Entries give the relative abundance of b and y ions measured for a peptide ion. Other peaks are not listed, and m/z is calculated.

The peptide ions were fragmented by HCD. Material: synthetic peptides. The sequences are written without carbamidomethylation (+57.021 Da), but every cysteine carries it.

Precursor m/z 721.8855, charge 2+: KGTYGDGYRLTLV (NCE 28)
m=118.086 i=0.06 [y1]
m=186.124 i=0.30 [b2]
m=231.170 i=0.12 [y2]
m=287.171 i=0.19 [b3]
m=332.218 i=0.03 [y3]
m=445.302 i=0.02 [y4]
m=450.235 i=0.18 [b4]
m=499.738 i=0.10 [b9++]
m=507.256 i=0.06 [b5]
m=556.280 i=0.10 [b10++]
m=601.403 i=0.08 [y5]
m=606.804 i=0.48 [b11++]
m=622.283 i=0.48 [b6]
m=663.346 i=1.00 [b12++]
m=679.305 i=0.04 [b7]
m=764.466 i=0.06 [y6]
m=821.488 i=0.83 [y7]
m=842.368 i=0.05 [b8]
m=936.515 i=0.18 [y8]
m=993.536 i=0.68 [y9]
m=998.469 i=0.04 [b9]
m=1156.600 i=0.36 [y10]
m=1257.647 i=0.22 [y11]
m=1314.669 i=0.63 [y12]

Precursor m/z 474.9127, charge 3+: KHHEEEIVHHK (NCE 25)
m=147.113 i=0.09 [y1]
m=266.161 i=0.30 [b2]
m=284.172 i=0.12 [y2]
m=317.195 i=0.14 [y5++]
m=395.678 i=0.10 [b6++]
m=421.231 i=0.10 [y3]
m=520.299 i=0.13 [y4]
m=570.283 i=0.15 [b9++]
m=579.289 i=0.58 [y9++]
m=633.383 i=0.10 [y5]
m=638.813 i=0.16 [b10++]
m=647.818 i=1.00 [y10++]

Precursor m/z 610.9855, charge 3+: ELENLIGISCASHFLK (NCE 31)
m=147.113 i=0.28 [y1]
m=243.134 i=0.17 [b2]
m=260.197 i=0.12 [y2]
m=407.265 i=0.08 [y3]
m=431.716 i=0.17 [y7++]
m=475.232 i=0.58 [y8++]
m=531.774 i=0.15 [y9++]
m=560.284 i=1.00 [y10++]
m=599.304 i=0.06 [b5]
m=616.826 i=0.74 [y11++]
m=631.356 i=0.22 [y5]
m=673.368 i=0.20 [y12++]
m=702.393 i=0.21 [y6]
m=730.390 i=0.12 [y13++]
m=794.911 i=0.20 [y14++]
m=862.424 i=0.32 [y7]
m=949.456 i=0.98 [y8]
m=1062.540 i=0.12 [y9]
m=1119.562 i=0.78 [y10]
m=1232.646 i=0.17 [y11]

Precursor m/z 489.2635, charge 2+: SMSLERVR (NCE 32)
m=175.119 i=1.00 [y1]
m=219.080 i=0.66 [b2]
m=274.187 i=0.17 [y2]
m=280.169 i=0.04 [y4++]
m=306.112 i=0.33 [b3]
m=336.711 i=0.12 [y5++]
m=380.227 i=0.44 [y6++]
m=419.196 i=0.02 [b4]
m=430.288 i=0.20 [y3]
m=445.747 i=0.31 [y7++]
m=548.238 i=0.04 [b5]
m=559.331 i=0.14 [y4]
m=672.415 i=0.11 [y5]
m=704.340 i=0.40 [b6]
m=759.447 i=0.45 [y6]
m=803.408 i=0.22 [b7]

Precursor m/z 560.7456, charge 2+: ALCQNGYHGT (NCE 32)
m=120.066 i=0.16 [y1]
m=185.128 i=0.37 [b2]
m=314.146 i=0.44 [y3]
m=345.159 i=0.22 [b3]
m=468.685 i=0.57 [y8++]
m=534.231 i=0.35 [y5]
m=648.274 i=0.63 [y6]
m=776.332 i=0.29 [y7]
m=936.363 i=1.00 [y8]

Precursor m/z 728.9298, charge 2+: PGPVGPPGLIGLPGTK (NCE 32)
m=147.113 i=0.24 [y1]
m=155.081 i=0.38 [b2]
m=248.160 i=0.08 [y2]
m=252.134 i=0.16 [b3]
m=305.182 i=0.05 [y3]
m=351.203 i=0.34 [b4]
m=402.235 i=1.00 [y4]
m=408.224 i=0.50 [b5]
m=476.795 i=0.02 [y10++]
m=505.277 i=0.09 [b6]
m=515.319 i=0.03 [y5]
m=525.321 i=0.32 [y11++]
m=553.832 i=0.08 [y12++]
m=572.340 i=0.21 [y6]
m=651.893 i=0.32 [y14++]
m=659.351 i=0.05 [b8]
m=680.403 i=0.18 [y15++]
m=772.435 i=0.09 [b9]
m=855.530 i=0.05 [y9]
m=885.519 i=0.08 [b10]
m=942.541 i=0.06 [b11]
m=952.583 i=0.17 [y10]
m=1049.635 i=0.51 [y11]
m=1055.625 i=0.20 [b12]
m=1106.657 i=0.50 [y12]
m=1205.725 i=0.05 [y13]

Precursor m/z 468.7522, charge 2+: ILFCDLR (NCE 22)
m=175.119 i=0.01 [y1]
m=227.175 i=0.42 [b2]
m=282.134 i=0.01 [y4++]
m=288.203 i=0.11 [y2]
m=355.668 i=0.20 [y5++]
m=374.244 i=0.02 [b3]
m=403.230 i=0.03 [y3]
m=412.210 i=0.08 [y6++]
m=534.274 i=0.01 [b4]
m=563.261 i=0.16 [y4]
m=649.301 i=0.02 [b5]
m=710.329 i=1.00 [y5]
m=762.385 i=0.01 [b6]
m=823.413 i=0.16 [y6]

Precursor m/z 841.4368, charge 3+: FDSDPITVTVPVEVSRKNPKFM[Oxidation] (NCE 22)
m=166.053 i=0.03 [y1]
m=263.103 i=0.37 [b2]
m=313.122 i=0.01 [y2]
m=350.135 i=0.04 [b3]
m=465.162 i=0.37 [b4]
m=538.269 i=0.02 [y4]
m=561.808 i=0.01 [y9++]
m=562.214 i=0.05 [b5]
m=675.298 i=0.10 [b6]
m=724.390 i=0.18 [y12++]
m=773.924 i=0.09 [y13++]
m=776.346 i=0.06 [b7]
m=824.448 i=0.47 [y14++]
m=873.982 i=0.32 [y15++]
m=875.415 i=0.08 [b8]
m=924.506 i=0.55 [y16++]
m=981.048 i=0.14 [y17++]
m=1029.574 i=1.00 [y18++]
m=1075.531 i=0.01 [b10]
m=1087.088 i=0.10 [y19++]
m=1130.604 i=0.21 [y20++]
m=1188.117 i=0.06 [y21++]
m=1447.773 i=0.02 [y12]

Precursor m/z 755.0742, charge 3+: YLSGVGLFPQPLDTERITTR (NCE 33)
m=175.119 i=0.11 [y1]
m=276.167 i=0.02 [y2]
m=277.155 i=0.28 [b2]
m=364.187 i=0.06 [b3]
m=377.214 i=0.02 [y3]
m=388.225 i=0.01 [y6++]
m=421.208 i=0.06 [b4]
m=438.749 i=0.08 [y7++]
m=490.298 i=0.03 [y4]
m=496.262 i=0.01 [y8++]
m=520.277 i=0.03 [b5]
m=577.298 i=0.03 [b6]
m=601.330 i=0.16 [y10++]
m=646.399 i=0.05 [y5]
m=665.360 i=0.02 [y11++]
m=690.382 i=0.01 [b7]
m=713.886 i=0.99 [y12++]
m=787.420 i=0.52 [y13++]
m=837.451 i=0.01 [b8]
m=843.962 i=0.16 [y14++]
m=872.473 i=1.00 [y15++]
m=876.490 i=0.13 [y7]
m=922.007 i=0.11 [y16++]
m=950.518 i=0.21 [y17++]
m=994.034 i=0.72 [y18++]
m=994.528 i=0.84 [b18++]
m=1050.576 i=0.03 [y19++]
m=1159.615 i=0.01 [b11]
m=1201.654 i=0.03 [y10]
m=1426.765 i=0.02 [y12]

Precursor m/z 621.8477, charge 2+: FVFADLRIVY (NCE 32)
m=182.081 i=0.08 [y1]
m=247.144 i=0.33 [b2]
m=281.150 i=0.02 [y2]
m=394.213 i=0.04 [b3]
m=425.235 i=0.02 [b7++]
m=465.250 i=0.01 [b4]
m=481.777 i=0.01 [b8++]
m=498.779 i=0.01 [y8++]
m=550.335 i=0.04 [y4]
m=580.277 i=0.01 [b5]
m=663.419 i=0.42 [y5]
m=778.446 i=0.24 [y6]
m=849.483 i=0.35 [y7]
m=962.546 i=0.06 [b8]
m=996.551 i=1.00 [y8]
m=1061.614 i=0.04 [b9]
m=1095.620 i=0.05 [y9]

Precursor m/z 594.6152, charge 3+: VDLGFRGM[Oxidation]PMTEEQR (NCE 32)
m=175.119 i=0.35 [y1]
m=215.103 i=0.41 [b2]
m=303.178 i=0.19 [y2]
m=432.220 i=0.22 [y3]
m=445.705 i=0.04 [y7++]
m=446.721 i=0.05 [b8++]
m=561.263 i=0.17 [y4]
m=662.310 i=0.71 [y5]
m=699.319 i=0.07 [y11++]
m=727.829 i=0.92 [y12++]
m=784.371 i=1.00 [y13++]
m=793.351 i=0.19 [y6]
m=841.885 i=0.90 [y14++]
m=890.404 i=0.34 [y7]
m=892.435 i=0.21 [b8]

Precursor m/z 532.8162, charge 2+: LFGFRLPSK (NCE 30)
m=147.113 i=0.10 [y1]
m=234.145 i=0.02 [y2]
m=261.160 i=0.16 [b2]
m=318.181 i=0.04 [b3]
m=331.198 i=0.09 [y3]
m=402.740 i=0.07 [y7++]
m=416.247 i=0.01 [b7++]
m=444.282 i=0.01 [y4]
m=476.274 i=0.40 [y8++]
m=600.383 i=0.04 [y5]
m=621.351 i=0.06 [b5]
m=734.435 i=0.09 [b6]
m=747.451 i=0.08 [y6]
m=804.473 i=1.00 [y7]
m=918.520 i=0.10 [b8]
m=951.541 i=0.36 [y8]

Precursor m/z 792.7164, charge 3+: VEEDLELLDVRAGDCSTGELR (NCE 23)
m=175.119 i=0.02 [y1]
m=229.118 i=0.82 [b2]
m=288.203 i=0.03 [y2]
m=358.161 i=0.16 [b3]
m=473.188 i=0.15 [b4]
m=586.272 i=0.18 [b5]
m=611.286 i=0.20 [y11++]
m=656.343 i=0.04 [b11++]
m=660.820 i=0.44 [y12++]
m=715.314 i=0.12 [b6]
m=718.333 i=0.52 [y13++]
m=774.875 i=0.74 [y14++]
m=822.377 i=0.09 [y7]
m=828.399 i=0.18 [b7]
m=831.417 i=0.69 [y15++]
m=895.939 i=0.93 [y16++]
m=941.483 i=0.07 [b8]
m=952.481 i=0.39 [y17++]
m=1009.994 i=0.42 [y18++]
m=1056.510 i=0.07 [b9]
m=1074.516 i=1.00 [y19++]
m=1139.037 i=0.18 [y20++]